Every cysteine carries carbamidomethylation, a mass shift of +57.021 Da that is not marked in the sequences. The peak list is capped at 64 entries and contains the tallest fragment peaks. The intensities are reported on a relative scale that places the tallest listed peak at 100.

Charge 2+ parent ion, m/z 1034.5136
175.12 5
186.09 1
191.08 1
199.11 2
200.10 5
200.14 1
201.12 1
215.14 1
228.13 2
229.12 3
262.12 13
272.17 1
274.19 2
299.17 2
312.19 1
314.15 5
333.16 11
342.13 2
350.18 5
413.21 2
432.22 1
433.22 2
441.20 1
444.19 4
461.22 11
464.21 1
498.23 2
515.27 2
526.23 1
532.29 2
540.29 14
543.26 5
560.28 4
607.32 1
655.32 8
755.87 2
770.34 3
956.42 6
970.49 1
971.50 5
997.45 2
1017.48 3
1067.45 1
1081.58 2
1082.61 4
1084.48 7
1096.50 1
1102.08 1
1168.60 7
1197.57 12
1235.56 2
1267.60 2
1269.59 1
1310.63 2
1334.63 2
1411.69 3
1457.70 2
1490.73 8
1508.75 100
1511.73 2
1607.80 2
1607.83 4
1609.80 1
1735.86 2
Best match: FNAQVPTIIQWDDHEVR (very strong)
Modifications: none | Elemental formula: C93H138N26O28 | Theoretical neutral mass: 2067.0174 Da | Share of listed intensity explained: 82% | Cleavages seen: 14 of 16 | Source protein: Alkaline phosphatase D (phoD2, A0ABY3ZCH2) | Location: 253-269 | Measured neutral mass: 2067.013 Da | Residues whose order the peaks leave open: F1-N2, H14-E15
Ions assigned:
175.12,y1 +R
274.19,y2 +V
540.29,y4 +HE
655.32,y5 +D
770.34,y6 +D
956.42,y7 +W
1084.48,y8 +Q
1197.57,y9 +I
1310.63,y10 +I
1411.69,y11 +T
1508.75,y12 +P
1607.83,y13 +V
1735.86,y14 +Q
262.12,b2 +FN
333.16,b3 +A
461.22,b4 +Q
560.28,b5 +V
1067.45,y8-NH3
1490.73,y12-H2O
444.19,b4-NH3
543.26,b5-NH3
1511.73,b13-NH3
433.22,a4
532.29,a5
186.09,int(NA)
199.11,int(PT)
200.10,int(AQ)
200.14,int(QV-CO)
201.12,int(EV-CO)
215.14,int(TI)
228.13,int(QV)
229.12,int(EV)
299.17,int(AQV)
312.19,int(PTI)
314.15,int(NAQ)
413.21,int(NAQV)

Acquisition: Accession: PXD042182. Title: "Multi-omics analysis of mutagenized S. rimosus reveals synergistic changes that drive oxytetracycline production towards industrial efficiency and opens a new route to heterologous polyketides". Sample from Streptomyces rimosus subsp. rimosus. Recorded for this sample: material: cells. The protease used was trypsin. The peptides were measured on Q Exactive HF. Note that fragments of known charge are reported as if singly charged.